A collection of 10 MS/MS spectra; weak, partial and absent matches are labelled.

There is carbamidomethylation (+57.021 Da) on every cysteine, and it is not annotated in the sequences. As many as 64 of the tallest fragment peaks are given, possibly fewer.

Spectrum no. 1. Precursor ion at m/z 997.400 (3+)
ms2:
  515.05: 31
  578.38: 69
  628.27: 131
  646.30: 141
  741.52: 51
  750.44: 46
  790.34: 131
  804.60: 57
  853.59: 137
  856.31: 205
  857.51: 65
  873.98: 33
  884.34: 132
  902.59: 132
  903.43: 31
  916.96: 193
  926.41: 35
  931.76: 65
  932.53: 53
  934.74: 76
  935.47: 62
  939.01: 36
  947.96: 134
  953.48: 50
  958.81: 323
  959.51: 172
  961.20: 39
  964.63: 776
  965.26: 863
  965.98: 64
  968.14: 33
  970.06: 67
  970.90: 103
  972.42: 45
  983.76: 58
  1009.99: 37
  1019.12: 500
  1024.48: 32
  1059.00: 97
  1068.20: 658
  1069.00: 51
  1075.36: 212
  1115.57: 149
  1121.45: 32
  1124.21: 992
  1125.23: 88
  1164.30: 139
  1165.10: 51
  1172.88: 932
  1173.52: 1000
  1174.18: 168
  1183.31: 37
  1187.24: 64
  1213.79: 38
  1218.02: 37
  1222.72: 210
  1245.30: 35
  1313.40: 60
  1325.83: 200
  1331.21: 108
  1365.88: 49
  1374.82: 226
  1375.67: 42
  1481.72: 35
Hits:
#1 IESGCVPLPAYGS[Phospho]PEGS[Phospho]NGHAGDEGASSK 0.75
#2 IESGCVPLPAYGS[Phospho]PEGSNGHAGDEGASS[Phospho]K 0.10
#3 IESGCVPLPAYGS[Phospho]PEGSNGHAGDEGAS[Phospho]SK 0.10
Fragment matches (best match): y(6) = 578.38 | y(8) = 750.44 | y(16)^2 = 790.34 | y(17)^2 = 873.98 | y(18)^2 = 902.59 | y(19)^2 = 983.76 | y(21)^2 = 1068.20 | y(23)^2 = 1172.88 | y(26)^2 = 1331.21 | y(27)^2 = 1374.82 | y(27)^3 = 916.96 | b(6) = 646.30 | b(8) = 856.31 | b(9) = 953.48 | b(10) = 1024.48 | y(16)-H3PO4 = 1481.72 | y(16)-H3PO4^2 = 741.52 | y(18)-H3PO4^2 = 853.59 | y(21)-H2O^2 = 1059.00 | y(22)-H3PO4^2 = 1075.36 | y(22)-H2O^2 = 1115.57 | y(27)-H3PO4^2 = 1325.83 | y(27)-H3PO4^3 = 884.34 | b(19)-H3PO4^2 = 968.14 | b(6)-H2O or y(14)-H3PO4^2 = 628.27 | y(21)-H3PO4^2 or y(20)^2 = 1019.12 | y(23)-H3PO4^2 or y(22)^2 = 1124.21 | y(24)^2 or b(24)-H3PO4^2 = 1222.72 | precursor-H3PO4^3 = 964.63 | b(8) M+1 = 857.51

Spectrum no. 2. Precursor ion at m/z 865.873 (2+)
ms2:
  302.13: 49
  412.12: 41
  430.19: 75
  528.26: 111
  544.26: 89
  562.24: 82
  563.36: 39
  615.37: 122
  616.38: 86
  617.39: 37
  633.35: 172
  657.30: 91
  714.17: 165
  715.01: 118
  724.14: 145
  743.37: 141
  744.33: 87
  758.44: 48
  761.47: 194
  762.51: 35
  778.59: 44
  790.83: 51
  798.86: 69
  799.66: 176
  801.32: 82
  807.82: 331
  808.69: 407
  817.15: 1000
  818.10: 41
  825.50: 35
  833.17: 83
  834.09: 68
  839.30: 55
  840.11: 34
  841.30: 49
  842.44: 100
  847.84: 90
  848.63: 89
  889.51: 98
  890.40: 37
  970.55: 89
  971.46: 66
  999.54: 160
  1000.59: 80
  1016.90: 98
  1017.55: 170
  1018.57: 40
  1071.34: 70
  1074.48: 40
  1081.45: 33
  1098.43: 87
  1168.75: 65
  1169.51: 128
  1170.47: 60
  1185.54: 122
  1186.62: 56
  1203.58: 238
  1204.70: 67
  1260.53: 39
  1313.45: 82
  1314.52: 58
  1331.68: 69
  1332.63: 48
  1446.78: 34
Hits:
#1 ERYLAQQQGEGADS[Phospho]V 0.99
Mods: phosphorylation on S14
Formula: C68H108N21O30P
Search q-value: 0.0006
Fragment matches: y(5) = 528.26 | y(6) = 657.30 | y(7) = 714.17 | y(8) = 842.44 | y(9) = 970.55 | y(10) = 1098.43 | y(11) = 1169.51 | y(14)^2 = 801.32 | b(4) = 562.24 | b(5) = 633.35 | b(6) = 761.47 | b(7) = 889.51 | b(8) = 1017.55 | b(9) = 1074.48 | b(10) = 1203.58 | b(11) = 1260.53 | b(12) = 1331.68 | b(13) = 1446.78 | b(13)^2 = 724.14 | b(14)^2 = 807.82 | y(3)-H3PO4 = 302.13 | y(5)-H3PO4 = 430.19 | y(10)-NH3 = 1081.45 | b(4)-H2O = 544.26 | b(5)-H2O = 615.37 | b(6)-H2O = 743.37 | b(8)-H2O = 999.54 | b(10)-H2O = 1185.54 | b(14)-H3PO4^2 = 758.44 | precursor-H3PO4^2 = 817.15 | b(4) M+1 = 563.36 | b(6) M+1 = 762.51 | b(7) M+1 = 890.40 | y(9) M+1 = 971.46 | b(8) M+1 = 1018.57 | y(11) M+1 = 1170.47 | b(10) M+1 = 1204.70 | b(12) M+1 = 1332.63

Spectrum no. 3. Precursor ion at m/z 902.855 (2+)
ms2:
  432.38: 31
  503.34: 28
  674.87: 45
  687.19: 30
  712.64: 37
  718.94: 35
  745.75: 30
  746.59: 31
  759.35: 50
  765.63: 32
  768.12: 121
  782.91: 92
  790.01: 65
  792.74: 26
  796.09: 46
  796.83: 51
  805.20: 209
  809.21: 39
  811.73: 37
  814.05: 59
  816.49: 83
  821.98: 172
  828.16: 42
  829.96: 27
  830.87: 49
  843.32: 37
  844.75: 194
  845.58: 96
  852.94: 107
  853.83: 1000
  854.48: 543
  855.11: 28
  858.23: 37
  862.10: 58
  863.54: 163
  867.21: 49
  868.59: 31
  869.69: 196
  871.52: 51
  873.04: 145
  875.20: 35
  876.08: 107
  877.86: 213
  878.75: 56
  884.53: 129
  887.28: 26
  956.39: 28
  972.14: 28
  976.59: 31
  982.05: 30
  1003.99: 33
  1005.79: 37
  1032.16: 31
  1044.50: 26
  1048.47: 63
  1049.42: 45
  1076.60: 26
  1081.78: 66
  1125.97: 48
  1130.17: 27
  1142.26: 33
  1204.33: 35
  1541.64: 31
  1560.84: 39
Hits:
#1 TAGES[Phospho]DHS[Phospho]DLEASVVK 0.85
Mods: phosphorylation on S5 and phosphorylation on S8
Formula: C67H111N19O35P2
From protein: Transcription factor MYC2 (MYC2, Q39204)
Fragment matches: y(4) = 432.38 | y(5) = 503.34 | y(12)-H3PO4^2 = 674.87 | y(14)-H3PO4^2 = 768.12 | b(11)-H3PO4 = 1204.33 | b(14)-H2O = 1541.64 | precursor-H3PO4^2 = 853.83

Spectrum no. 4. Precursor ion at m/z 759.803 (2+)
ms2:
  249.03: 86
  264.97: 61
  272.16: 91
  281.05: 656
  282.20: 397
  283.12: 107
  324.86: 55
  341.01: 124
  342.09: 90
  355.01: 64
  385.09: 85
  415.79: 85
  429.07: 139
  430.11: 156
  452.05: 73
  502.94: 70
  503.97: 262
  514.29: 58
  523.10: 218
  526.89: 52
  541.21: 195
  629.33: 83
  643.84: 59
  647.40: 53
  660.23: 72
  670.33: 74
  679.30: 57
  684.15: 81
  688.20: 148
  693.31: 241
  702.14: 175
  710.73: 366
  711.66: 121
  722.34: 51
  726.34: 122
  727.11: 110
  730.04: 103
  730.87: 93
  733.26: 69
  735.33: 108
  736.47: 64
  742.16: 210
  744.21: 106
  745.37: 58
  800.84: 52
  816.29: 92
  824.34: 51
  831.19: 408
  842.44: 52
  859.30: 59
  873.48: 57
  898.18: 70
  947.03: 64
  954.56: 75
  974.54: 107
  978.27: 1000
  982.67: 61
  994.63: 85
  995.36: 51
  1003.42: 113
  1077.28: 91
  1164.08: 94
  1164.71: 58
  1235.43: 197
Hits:
#1 VAIASVFGNDS[Phospho]DED 0.99
Mods: phosphorylation on S11
Formula: C60H92N15O29P
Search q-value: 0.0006
Fragment matches: y(5) = 660.23 | y(7) = 831.19 | y(8) = 978.27 | y(9) = 1077.28 | y(11) = 1235.43 | b(6) = 541.21 | b(8) = 745.37 | b(10) = 974.54 | y(7)-H3PO4 = 733.26 | b(7)-H2O = 670.33 | b(9)-NH3 = 842.44 | precursor-H3PO4^2 = 710.73

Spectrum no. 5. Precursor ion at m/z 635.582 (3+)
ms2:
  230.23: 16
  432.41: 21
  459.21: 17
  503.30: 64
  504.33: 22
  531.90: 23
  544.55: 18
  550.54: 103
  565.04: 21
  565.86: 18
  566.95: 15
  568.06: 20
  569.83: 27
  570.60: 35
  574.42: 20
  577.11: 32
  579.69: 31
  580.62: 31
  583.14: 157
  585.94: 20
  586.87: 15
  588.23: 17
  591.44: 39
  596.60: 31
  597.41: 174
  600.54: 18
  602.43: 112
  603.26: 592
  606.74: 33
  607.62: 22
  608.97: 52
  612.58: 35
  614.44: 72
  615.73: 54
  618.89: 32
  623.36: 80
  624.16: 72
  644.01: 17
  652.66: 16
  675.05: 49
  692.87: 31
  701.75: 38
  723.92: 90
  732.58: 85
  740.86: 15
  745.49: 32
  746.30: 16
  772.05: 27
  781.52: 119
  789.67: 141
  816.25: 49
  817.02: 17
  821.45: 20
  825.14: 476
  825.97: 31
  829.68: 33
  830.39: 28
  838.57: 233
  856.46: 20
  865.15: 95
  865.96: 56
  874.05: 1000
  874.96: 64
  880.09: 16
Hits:
#1 SAANDS[Phospho]DHS[Phospho]DLEASVVK 0.99
Mods: phosphorylation on S6 and phosphorylation on S9
Formula: C70H115N21O37P2
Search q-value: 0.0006
Fragment matches: y(4) = 432.41 | y(5) = 503.30 | y(7) = 745.49 | y(12)^2 = 723.92 | y(14)^2 = 838.57 | y(15)^2 = 874.05 | b(10)^2 = 580.62 | b(12)^2 = 701.75 | y(6)-H2O = 614.44 | y(11)-H3PO4^2 = 591.44 | y(13)-H3PO4^2 = 732.58 | y(14)-H3PO4^2 = 789.67 | y(15)-H3PO4^2 = 825.14 | y(15)-H3PO4^3 = 550.54 | b(10)-H3PO4^2 = 531.90 | y(10)^2 or y(15)^3 = 583.14 | y(13)^2 or b(15)-H3PO4^2 = 781.52 | y(15)-H2O^2 or y(15)-NH3^2 = 865.15 | precursor-H3PO4^3 = 603.26 | y(5) M+1 = 504.33 | y(7) M+1 = 746.30

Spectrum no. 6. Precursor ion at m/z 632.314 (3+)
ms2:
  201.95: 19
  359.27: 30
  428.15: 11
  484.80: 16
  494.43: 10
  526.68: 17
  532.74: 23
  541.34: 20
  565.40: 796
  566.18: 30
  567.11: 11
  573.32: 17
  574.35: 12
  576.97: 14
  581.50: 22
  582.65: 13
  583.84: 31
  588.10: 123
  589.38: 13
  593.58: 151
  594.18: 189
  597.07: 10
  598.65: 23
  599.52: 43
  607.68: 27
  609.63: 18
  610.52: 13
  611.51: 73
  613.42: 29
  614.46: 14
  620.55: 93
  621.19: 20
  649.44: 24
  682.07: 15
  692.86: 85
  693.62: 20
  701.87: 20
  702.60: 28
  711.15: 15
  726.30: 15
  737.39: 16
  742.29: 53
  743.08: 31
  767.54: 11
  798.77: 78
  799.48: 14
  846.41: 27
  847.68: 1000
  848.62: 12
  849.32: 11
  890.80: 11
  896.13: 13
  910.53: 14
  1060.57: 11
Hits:
#1 NSPIVSSEINKLSS[Phospho]PSR 0.85
#2 NSPIVSSEINKLS[Phospho]SPSR 0.10
Mods: phosphorylation on S14
Formula: C76H132N23O31P
Fragment matches (best match): y(3) = 359.27 | y(5) = 613.42 | y(11)^2 = 649.44 | y(12)^2 = 692.86 | y(15)^2 = 847.68 | y(15)^3 = 565.40 | b(6) = 598.65 | y(15)-H3PO4^2 = 798.77 | b(6)-NH3 = 581.50 | y(5) M+1 = 614.46

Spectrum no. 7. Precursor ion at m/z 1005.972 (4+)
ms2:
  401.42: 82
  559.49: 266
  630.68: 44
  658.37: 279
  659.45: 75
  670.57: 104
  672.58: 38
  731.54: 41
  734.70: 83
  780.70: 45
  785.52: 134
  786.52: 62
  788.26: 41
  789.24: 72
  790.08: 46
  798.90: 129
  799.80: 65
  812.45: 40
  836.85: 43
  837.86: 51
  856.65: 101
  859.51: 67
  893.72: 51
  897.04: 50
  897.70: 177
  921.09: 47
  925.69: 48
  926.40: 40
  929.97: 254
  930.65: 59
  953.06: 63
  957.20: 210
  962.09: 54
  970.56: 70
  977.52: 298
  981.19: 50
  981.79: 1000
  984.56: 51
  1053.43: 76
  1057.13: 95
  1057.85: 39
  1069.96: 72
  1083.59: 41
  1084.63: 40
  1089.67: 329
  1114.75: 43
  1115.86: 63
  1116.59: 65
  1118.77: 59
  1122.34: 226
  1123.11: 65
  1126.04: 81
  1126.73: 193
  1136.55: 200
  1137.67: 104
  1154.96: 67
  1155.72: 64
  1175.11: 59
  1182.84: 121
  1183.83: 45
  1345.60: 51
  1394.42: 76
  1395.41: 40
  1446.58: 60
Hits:
#1 REDQEPGLQT[Phospho]PDLILS[Phospho]EVEDEKPKDVDLLPASER 0.99
Mods: phosphorylation on T10 and phosphorylation on S16
Formula: C165H272N44O68P2
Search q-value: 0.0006
From protein: (thale cress) hypothetical protein (At5g14120, A0A178UJV5)
Fragment matches: y(5) = 559.49 | y(6) = 672.58 | y(7) = 785.52 | y(10) = 1114.75 | y(12)^2 = 670.57 | y(13)^2 = 734.70 | y(14)^2 = 798.90 | y(15)^2 = 856.65 | y(17)^2 = 970.56 | y(19)^2 = 1118.77 | y(24)^2 = 1394.42 | y(24)^3 = 929.97 | b(3) = 401.42 | b(5) = 658.37 | b(7) = 812.45 | b(8) = 925.69 | b(9) = 1053.43 | b(12) = 1446.58 | y(20)-H3PO4^2 = 1126.04 | y(21)-H3PO4^2 = 1182.84 | y(28)-H3PO4^3 = 1057.13 | b(10)-H3PO4 = 1136.55 | b(13)-H3PO4^2 = 731.54 | b(14)-H3PO4^2 = 788.26 | y(28)^3 or y(29)-H3PO4^3 = 1089.67 | y(29)^3 or b(29)-H3PO4^3 = 1122.34 | precursor-H3PO4^4 = 981.79 | b(5) M+1 = 659.45 | y(7) M+1 = 786.52 | b(10)-H3PO4 M+1 = 1137.67

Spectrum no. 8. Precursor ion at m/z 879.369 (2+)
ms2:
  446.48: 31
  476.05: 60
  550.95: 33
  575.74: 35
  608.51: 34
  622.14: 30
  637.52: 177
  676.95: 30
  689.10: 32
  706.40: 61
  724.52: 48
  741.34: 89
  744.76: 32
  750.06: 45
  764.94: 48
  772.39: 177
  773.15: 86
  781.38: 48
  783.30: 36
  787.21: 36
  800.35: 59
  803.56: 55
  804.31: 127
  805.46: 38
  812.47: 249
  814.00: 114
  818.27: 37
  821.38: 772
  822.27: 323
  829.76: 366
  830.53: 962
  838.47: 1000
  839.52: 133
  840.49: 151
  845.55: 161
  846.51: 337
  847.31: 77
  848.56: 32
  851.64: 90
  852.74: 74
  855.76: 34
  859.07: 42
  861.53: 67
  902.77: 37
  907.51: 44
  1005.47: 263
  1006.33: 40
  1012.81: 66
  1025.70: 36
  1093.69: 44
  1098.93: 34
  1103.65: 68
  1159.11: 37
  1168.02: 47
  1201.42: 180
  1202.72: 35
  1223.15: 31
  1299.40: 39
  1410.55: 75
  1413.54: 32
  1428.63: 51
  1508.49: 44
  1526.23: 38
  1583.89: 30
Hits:
#1 TGGS[Phospho]SSPVS[Phospho]PPPAMIGR 0.50
#2 TGGSSS[Phospho]PVS[Phospho]PPPAMIGR 0.25
#3 TGGSS[Phospho]SPVS[Phospho]PPPAMIGR 0.20
#4 T[Phospho]GGSSSPVS[Phospho]PPPAMIGR 0.05
Fragment matches (best match): y(4) = 476.05 | y(7) = 741.34 | y(8) = 838.47 | y(9) = 1005.47 | y(11) = 1201.42 | y(15)^2 = 800.35 | b(14) = 1413.54 | y(8)-NH3 = 821.38 | y(9)-H3PO4 = 907.51 | y(11)-H3PO4 = 1103.65 | b(15)-H3PO4 = 1428.63 | b(15)-H2O = 1508.49 | precursor-H3PO4^2 = 830.53 | y(8)-NH3 M+1 = 822.27 | y(8) M+1 = 839.52

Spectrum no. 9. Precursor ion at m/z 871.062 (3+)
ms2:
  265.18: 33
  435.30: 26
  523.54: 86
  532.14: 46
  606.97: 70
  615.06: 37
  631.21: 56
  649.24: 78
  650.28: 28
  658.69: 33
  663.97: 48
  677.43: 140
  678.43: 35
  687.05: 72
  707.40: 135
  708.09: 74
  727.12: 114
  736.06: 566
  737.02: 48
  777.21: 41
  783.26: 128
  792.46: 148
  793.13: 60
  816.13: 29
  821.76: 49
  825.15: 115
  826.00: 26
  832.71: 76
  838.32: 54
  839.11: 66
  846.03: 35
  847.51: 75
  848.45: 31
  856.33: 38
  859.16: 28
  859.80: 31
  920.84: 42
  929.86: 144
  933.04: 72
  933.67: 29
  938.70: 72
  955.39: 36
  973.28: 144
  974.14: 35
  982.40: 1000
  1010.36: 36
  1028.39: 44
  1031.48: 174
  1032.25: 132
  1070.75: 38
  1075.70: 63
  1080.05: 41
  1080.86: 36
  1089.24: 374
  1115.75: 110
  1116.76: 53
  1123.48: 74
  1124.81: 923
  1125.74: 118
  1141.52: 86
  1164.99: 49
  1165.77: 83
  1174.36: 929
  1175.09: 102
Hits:
#1 TYVADVSEYLGSNS[Phospho]PRDPYLER 0.95
Mods: phosphorylation on S14
Formula: C111H168N29O42P
Fragment matches: y(5) = 677.43 | y(8)^2 = 523.54 | y(11)^2 = 707.40 | y(12)^2 = 736.06 | y(16)^2 = 982.40 | y(17)^2 = 1031.48 | y(18)^2 = 1089.24 | y(19)^2 = 1124.81 | y(20)^2 = 1174.36 | b(2) = 265.18 | b(4) = 435.30 | b(6) = 649.24 | b(9) = 1028.39 | b(10) = 1141.52 | y(12)-H3PO4^2 = 687.05 | y(14)-H3PO4^2 = 825.15 | y(16)-H3PO4^2 = 933.04 | y(19)-H3PO4^2 = 1075.70 | y(19)-H2O^2 = 1115.75 | b(5)-H2O = 532.14 | b(6)-H2O = 631.21 | b(9)-H2O = 1010.36 | b(10)-H2O = 1123.48 | y(12)-H2O^2 or y(12)-NH3^2 = 727.12 | y(6) or y(13)^2 = 792.46 | y(15)-NH3^2 or y(15)-H2O^2 = 929.86 | y(16)-H2O^2 or y(16)-NH3^2 = 973.28 | b(6) M+1 = 650.28 | y(5) M+1 = 678.43

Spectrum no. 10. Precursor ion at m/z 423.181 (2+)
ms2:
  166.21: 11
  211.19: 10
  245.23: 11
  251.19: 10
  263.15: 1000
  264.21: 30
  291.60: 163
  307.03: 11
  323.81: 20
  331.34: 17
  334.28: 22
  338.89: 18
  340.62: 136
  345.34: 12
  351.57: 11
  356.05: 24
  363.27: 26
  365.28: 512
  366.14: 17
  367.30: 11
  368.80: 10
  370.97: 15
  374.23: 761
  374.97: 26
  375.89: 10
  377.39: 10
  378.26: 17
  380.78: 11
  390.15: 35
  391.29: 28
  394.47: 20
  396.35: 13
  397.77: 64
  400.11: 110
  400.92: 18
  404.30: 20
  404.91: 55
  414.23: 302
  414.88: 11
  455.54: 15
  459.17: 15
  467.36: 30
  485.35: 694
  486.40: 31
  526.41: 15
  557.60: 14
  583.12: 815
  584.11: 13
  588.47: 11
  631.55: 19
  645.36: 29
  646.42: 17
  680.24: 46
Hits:
#1 RTSS[Phospho]APF 0.60
#2 RT[Phospho]SSAPF 0.20
#3 RTS[Phospho]SAPF 0.15
From protein: ABSCISIC ACID-INSENSITIVE 5-like protein 2 (DPBF3, Q9LES3)
Fragment matches (best match): y(2) = 263.15 | y(3) = 334.28 | b(5) = 583.12 | b(6) = 680.24 | b(6)^2 = 340.62 | b(5)-H3PO4 = 485.35 | b(6)-H3PO4^2 = 291.60 | precursor-H3PO4^2 = 374.23 | precursor-H2O^2 = 414.23 | b(5)-H3PO4 M+1 = 486.40 | b(5) M+1 = 584.11

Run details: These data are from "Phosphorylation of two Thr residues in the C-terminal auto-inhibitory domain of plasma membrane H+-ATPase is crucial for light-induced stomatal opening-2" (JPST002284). Source organism: Arabidopsis thaliana. Phosphoproteome analysis of Arabidopsis guard cell protoplasts from wild type and phot1-5 phot2-1 mutant, kept under red light with or without a blue light pulse. The aim is to find which H+-ATPase sites are phosphorylated in response to blue light in a phototropin-dependent way. Proteolysis was carried out with trypsin. Spectra from LTQ Orbitrap. Low-resolution MS/MS; allow 0.5 m/z on fragment masses.